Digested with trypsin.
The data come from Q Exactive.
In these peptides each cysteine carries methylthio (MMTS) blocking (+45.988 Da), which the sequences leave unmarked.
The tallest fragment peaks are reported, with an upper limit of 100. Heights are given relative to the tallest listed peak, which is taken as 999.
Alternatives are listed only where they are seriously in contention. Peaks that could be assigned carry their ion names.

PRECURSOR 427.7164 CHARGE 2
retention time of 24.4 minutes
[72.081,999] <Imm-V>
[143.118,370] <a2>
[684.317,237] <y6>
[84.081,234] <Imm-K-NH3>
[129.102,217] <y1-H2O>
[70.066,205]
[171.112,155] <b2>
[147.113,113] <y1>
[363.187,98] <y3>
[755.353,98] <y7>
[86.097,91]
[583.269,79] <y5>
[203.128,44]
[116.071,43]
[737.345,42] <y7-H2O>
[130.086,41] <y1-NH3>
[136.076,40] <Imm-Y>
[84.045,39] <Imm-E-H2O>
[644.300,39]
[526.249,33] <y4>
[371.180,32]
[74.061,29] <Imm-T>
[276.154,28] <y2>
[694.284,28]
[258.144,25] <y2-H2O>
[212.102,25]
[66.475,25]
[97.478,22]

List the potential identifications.
VATGYSEK - 99%

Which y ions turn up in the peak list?
y1, y2, y3, y4, y5, y6 and y7.

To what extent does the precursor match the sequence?
The error is +0.1 ppm, given a calculated m/z of 427.7164.